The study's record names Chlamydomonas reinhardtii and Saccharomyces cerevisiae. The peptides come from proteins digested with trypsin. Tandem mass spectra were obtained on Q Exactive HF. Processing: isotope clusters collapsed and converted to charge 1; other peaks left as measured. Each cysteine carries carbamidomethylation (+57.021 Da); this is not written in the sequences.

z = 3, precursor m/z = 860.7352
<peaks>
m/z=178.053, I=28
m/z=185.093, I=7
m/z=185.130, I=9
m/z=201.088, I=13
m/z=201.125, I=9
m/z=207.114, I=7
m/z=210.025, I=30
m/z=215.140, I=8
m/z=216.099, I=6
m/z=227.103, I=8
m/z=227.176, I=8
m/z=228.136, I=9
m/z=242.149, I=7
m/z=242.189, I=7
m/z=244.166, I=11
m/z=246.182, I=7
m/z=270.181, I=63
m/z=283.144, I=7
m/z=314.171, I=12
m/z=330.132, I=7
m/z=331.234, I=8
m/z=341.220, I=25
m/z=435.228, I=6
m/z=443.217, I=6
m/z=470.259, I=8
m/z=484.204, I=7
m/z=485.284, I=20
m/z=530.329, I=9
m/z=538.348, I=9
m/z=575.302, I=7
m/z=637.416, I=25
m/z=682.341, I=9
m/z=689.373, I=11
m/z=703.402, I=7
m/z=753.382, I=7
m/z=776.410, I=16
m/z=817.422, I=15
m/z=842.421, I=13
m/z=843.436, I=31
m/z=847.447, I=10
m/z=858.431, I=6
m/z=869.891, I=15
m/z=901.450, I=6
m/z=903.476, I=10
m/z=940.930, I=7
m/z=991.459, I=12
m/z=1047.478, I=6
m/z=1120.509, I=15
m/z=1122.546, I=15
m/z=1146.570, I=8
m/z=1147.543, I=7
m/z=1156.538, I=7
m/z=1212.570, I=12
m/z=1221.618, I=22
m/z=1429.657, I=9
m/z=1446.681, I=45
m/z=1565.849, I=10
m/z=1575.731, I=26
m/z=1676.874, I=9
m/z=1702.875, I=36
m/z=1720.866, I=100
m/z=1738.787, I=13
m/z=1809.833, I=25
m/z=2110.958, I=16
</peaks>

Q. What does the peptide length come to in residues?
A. Length: 23 residues.

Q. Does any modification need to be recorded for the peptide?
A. Yes (carbamylation on the N-terminus).

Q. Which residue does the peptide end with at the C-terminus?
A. K, that is, lysine.

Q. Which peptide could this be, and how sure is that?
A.
1. [+43.0058]-ILAEETAAYEGNENEAEKEDALK (0.85)

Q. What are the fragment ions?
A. 270.18 -> b2 | 1446.68 -> y13 | 1575.73 -> y14 | 341.22 -> b3 | 1809.83 -> y16 | 2110.96 -> y19 | 1120.51 -> y20++ | 869.89 -> y15++ | 1738.79 -> y15 | 842.42 -> b8 | 1212.57 -> y22++ | 991.46 -> y18++ | 314.17 -> int LAE | 903.48 -> y8 | 1429.66 -> y13-NH3 | 682.34 -> b6-H2O | 470.26 -> b4 | 331.23 -> y3 | 1146.57 -> y10 | 330.13 -> int AEE | 703.40 -> y6 | 575.30 -> y5 | 940.93 -> y17++ | 242.19 -> a2 | 753.38 -> b7-H2O | 1047.48 -> y19-NH3++ | 443.22 -> int LAEE

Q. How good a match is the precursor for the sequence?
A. The theoretical m/z is 860.7364, which gives an error of -1.4 ppm.

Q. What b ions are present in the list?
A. b2, b3, b4 and b8.

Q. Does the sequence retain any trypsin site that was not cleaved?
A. Cleavage did not occur after K18; the total is 1.